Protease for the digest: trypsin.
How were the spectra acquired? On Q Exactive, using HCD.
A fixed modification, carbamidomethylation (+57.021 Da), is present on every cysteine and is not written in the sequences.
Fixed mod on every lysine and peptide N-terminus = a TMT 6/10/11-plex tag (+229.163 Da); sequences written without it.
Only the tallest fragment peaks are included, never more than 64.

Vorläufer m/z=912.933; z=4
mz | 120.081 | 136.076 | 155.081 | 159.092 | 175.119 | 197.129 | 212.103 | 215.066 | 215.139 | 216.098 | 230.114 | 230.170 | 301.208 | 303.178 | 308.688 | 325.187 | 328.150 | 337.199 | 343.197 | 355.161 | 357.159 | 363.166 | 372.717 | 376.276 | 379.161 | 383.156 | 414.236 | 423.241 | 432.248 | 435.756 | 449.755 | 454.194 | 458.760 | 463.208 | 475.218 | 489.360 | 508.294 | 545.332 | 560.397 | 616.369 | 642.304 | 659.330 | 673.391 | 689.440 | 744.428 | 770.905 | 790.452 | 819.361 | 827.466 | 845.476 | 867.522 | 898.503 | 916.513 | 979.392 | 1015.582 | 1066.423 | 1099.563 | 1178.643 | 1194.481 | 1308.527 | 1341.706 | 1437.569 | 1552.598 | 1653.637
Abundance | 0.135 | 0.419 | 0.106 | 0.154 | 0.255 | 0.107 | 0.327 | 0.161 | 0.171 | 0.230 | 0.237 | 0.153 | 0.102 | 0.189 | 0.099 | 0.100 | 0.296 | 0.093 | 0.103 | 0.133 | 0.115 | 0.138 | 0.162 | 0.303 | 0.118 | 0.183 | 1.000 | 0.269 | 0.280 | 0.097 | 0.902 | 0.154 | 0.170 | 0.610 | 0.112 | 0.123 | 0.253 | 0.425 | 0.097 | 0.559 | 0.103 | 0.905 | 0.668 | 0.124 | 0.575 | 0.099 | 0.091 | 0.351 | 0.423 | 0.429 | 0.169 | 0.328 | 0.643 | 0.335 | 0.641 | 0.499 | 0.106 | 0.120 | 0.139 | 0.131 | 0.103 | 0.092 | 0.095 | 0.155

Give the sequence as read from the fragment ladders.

The neutral mass is 3647.703 Da for the 4+ precursor at m/z 912.933.

y ions: C-terminus first, starting mass water plus a proton (19.018):
y1 175.119: +156.101 = R
y2 303.178: +128.059 = Q
y3 463.208: +160.030 = C(+57.02)
y5 659.330: +196.122 = possibly P + V
y6 819.361: +160.031 = C(+57.02)
y7 979.392: +160.031 = C(+57.02)
y8 1066.423: +87.031 = S
y9 1194.481: +128.058 = Q
y10 1308.527: +114.046 = N
y11 1437.569: +129.042 = E
y12 1552.598: +115.029 = D
y13 1653.637: +101.039 = T
From the last y ion up to MH+: 1995.07 = a gap of unknown composition

From the N-terminus, the b series, with one proton (1.007) as its origin:
b1 301.208: +300.201 = A with the terminal +229.16
b2 432.248: +131.040 = M
b3 545.332: +113.084 = L/I
b4 616.369: +71.037 = A
b5 673.391: +57.022 = G
b6 744.428: +71.037 = A
b7 845.476: +101.048 = T
b8 916.513: +71.037 = A
b9 1015.582: +99.069 = V
b10 1178.643: +163.061 = Y

The complement of y 1653.637 lies 817.44 from b 1178.643: a gap of unknown composition

These steps get as far as AMLAGATAVY[gap 817.44]TDENQSCC[gap 196.122]CQR, leaving the gaps open. L stands for leucine or isoleucine, which have the same mass.

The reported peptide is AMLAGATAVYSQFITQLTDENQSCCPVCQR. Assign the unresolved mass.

- SQFITQL: calculated 817.433, observed 817.44
- PV: calculated 196.121, observed 196.122
Total: 3647.704 Da calculated, 3647.703 Da from the precursor.

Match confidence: confident, 99%
Assigned peaks:
414.236: b2-H2O
659.330: y5
673.391: b5
916.513: b8
1015.582: b9
463.208: y3
744.428: b6
616.369: b4
1066.423: y8
845.476: b7
545.332: b3
827.466: b7-H2O
136.076: Y immonium
819.361: y6
979.392: y7
898.503: b8-H2O
212.103: int. TQ-H2O
432.248: b2
175.119: y1
230.114: int. TQ
216.098: int. SQ
303.178: y2
215.139: int. IT
1653.637: y13
230.170: whole tag
1194.481: y9
363.166: int. SQF
120.081: F immonium
1308.527: y10
1178.643: b10
379.161: int. YSQ
357.159: int. CPV
197.129: int. PV
343.197: int. ITQ
642.304: y5-NH3
301.208: b1
325.187: int. ITQ-H2O
1552.598: y12
1437.569: y11